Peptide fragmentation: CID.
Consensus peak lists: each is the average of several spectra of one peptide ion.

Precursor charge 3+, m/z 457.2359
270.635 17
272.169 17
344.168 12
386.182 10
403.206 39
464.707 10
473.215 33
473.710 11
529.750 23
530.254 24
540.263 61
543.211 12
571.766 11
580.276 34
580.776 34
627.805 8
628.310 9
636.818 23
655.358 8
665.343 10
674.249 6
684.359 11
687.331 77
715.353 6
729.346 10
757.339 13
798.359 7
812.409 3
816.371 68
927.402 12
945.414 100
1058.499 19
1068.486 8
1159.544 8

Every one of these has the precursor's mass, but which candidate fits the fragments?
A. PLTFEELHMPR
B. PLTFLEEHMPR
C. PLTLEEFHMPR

Best fit: C
b and y ions matched: 9 for A, 10 for B and 14 for C.

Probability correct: 99%
Interpreted peaks: 945.414 is y7, 687.331 is y5, 816.371 is y6, 540.263 is y4, 403.206 is y3, 580.776 is y9 2+ 13C, 580.276 is y9 2+, 473.215 is y7 2+, 530.254 is y8 2+ 13C, 636.818 is y10 2+, 529.750 is y8 2+, 1058.499 is y8, 272.169 is y2, 270.635 is y4 2+, 927.402 is y7-H2O, 344.168 is y5 2+, 543.211 is internal EEFH, 571.766 is y9-NH3 2+, 473.710 is y7 2+ 13C, 386.182 is y3-NH3, 665.343 is b6-H2O, 628.310 is y10-NH3 2+, 627.805 is y10-H2O 2+, 1159.544 is y9, 798.359 is y6-H2O, 812.409 is b7-H2O